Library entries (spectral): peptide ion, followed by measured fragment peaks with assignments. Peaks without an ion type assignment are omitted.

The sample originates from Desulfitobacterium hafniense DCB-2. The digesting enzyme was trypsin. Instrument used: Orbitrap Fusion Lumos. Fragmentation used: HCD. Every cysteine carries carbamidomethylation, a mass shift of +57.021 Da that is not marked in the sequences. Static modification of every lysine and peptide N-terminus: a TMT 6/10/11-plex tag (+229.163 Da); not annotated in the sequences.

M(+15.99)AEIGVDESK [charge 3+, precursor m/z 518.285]
102.0560,76(Imm-E) 157.0988,83(internal GV) 171.1145,17(internal IG) 187.1096,20(internal VD-CO) 199.0733,58(internal ES-H2O)
201.0890,13(internal AE) 215.1048,52(internal VD) 217.0841,175(internal ES) 227.0686,10(internal DE-H2O) 230.1726,238(tag ion)
232.1600,41(y(2)++) 245.0793,152(internal DE) 272.1269,67(internal GVD) 287.6767,11(y(3)-H2O++) 332.1123,10(internal DES)
345.1909,18(y(4)-H2O++) 376.2800,479(y(1)+) 377.2099,128(b(1)+) 384.2488,70(b(2)-CH4SO+) 385.2122,21(internal IGVD)
420.2524,38(a(2)+) 445.3022,37(y(2)-H2O+) 448.2477,234(b(2)+) 463.3128,999(y(2)+) 513.2927,435(b(3)-CH4SO+)
549.2964,93(a(3)+) 574.3459,159(y(3)-H2O+) 577.2914,816(b(3)+) 592.3568,403(y(3)+) 626.3778,159(b(4)-CH4SO+)
662.3818,65(a(4)+) 672.3653,21(b(4)-H2O+) 683.3997,574(b(5)-CH4SO+) 689.3741,112(y(4)-H2O+) 690.3766,260(b(4)+)
707.3845,662(y(4)+) 729.3878,36(b(5)-H2O+) 747.3984,744(b(5)+) 782.4692,60(b(6)-CH4SO+) 806.4539,27(y(5)+)
818.4728,27(a(6)+) 845.4653,19(y(6)-H2O+) 846.4678,56(b(6)+) 863.4758,57(y(6)+) 897.4968,85(b(7)-CH4SO+)
961.4954,45(b(7)+)
Conf.: very strong

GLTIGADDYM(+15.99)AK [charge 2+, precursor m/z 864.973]
136.0768,67(Imm-Y) 230.1720,999(tag ion) 259.1989,89(a(1)+) 287.1940,313(b(1)+) 372.2842,285(a(2)+)
376.2789,323(y(1)+) 400.2797,334(b(2)+) 447.3168,213(y(2)+) 473.3323,166(a(3)+) 483.3167,89(b(3)-H2O+)
501.3282,548(b(3)+) 530.3543,196(y(3)-CH4SO+) 586.4181,156(a(4)+) 596.4023,100(b(4)-H2O+) 614.4127,264(b(4)+)
671.4350,147(b(5)+) 693.4189,320(y(4)-CH4SO+) 808.4468,162(y(5)-CH4SO+) 829.5047,67(a(7)+) 832.9733,485(precursor-CH4SO++)
857.4997,222(b(7)+) 923.4727,88(y(6)-CH4SO+) 972.5269,591(b(8)+) 1051.5331,224(y(8)-CH4SO+) 1107.5977,316(a(9)+)
1135.5892,105(b(9)+) 1164.6194,116(y(9)-CH4SO+) 1265.6627,89(y(10)-CH4SO+)
Conf.: very strong

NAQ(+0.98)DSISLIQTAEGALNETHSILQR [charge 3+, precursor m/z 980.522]
101.0719,54(Imm-Q) 110.0723,72(Imm-H) 145.0986,30(internal TA-CO) 173.0938,48(internal TA) 173.1301,66(internal SI-CO)
175.1206,148(y(1)+) 183.1146,59(internal SI-H2O) 201.0889,39(internal AQ(+0.98)) 201.1253,71(internal SI) 212.1050,125(internal QT-H2O)
225.1004,40(internal HS) 230.1158,66(internal QT) 230.1724,59(tag ion) 239.1162,44(internal TH) 242.1523,120(internal IQ)
244.0952,29(internal NE) 258.1110,76(internal AEG) 283.1429,42(internal QTA-H2O) 286.1538,44(y(2)-NH3+) 301.1537,30(internal QTA)
303.1806,84(y(2)+) 325.1903,66(internal IQT-H2O) 326.1492,28(internal THS) 343.2011,29(internal IQT) 344.2171,93(b(1)+)
377.2258,25(y(6)++) 387.2599,34(a(2)+) 399.2391,29(y(3)-NH3+) 415.2551,106(b(2)+) 416.2655,157(y(3)+)
430.1978,28(internal QTAE) 516.3036,26(a(3)+) 529.3511,97(y(4)+) 544.2993,189(b(3)+) 616.3839,257(y(5)+)
659.3272,692(b(4)+) 718.3649,43(a(5)+) 728.3494,226(b(5)-H2O+) 736.4180,41(y(6)-NH3+) 746.3599,918(b(5)+)
753.4440,214(y(6)+) 831.4498,143(a(6)+) 841.4344,80(b(6)-H2O+) 854.4927,274(y(7)+) 859.4453,460(b(6)+)
918.4829,76(a(7)+) 928.4673,999(b(7)-H2O+) 946.4778,941(b(7)+) 965.5260,47(y(8)-H2O+) 983.5364,150(y(8)+)
1031.5681,111(a(8)+) 1041.5522,431(b(8)-H2O+) 1059.5630,570(b(8)+) 1080.5560,70(y(9)-NH3+) 1097.5804,316(y(9)+)
1144.6530,28(a(9)+) 1172.6483,282(b(9)+) 1210.6652,214(y(10)+) 1281.7029,99(y(11)+) 1300.7076,55(b(10)+)
1321.7028,44(y(12)-NH3+) 1338.7240,335(y(12)+) 1449.7555,47(y(13)-H2O+) 1467.7678,168(y(13)+) 1538.8057,141(y(14)+)
1622.8384,25(y(15)-NH3+) 1639.8542,114(y(15)+) 1750.8943,52(y(16)-NH3+) 1767.9130,47(y(16)+)
Conf.: very strong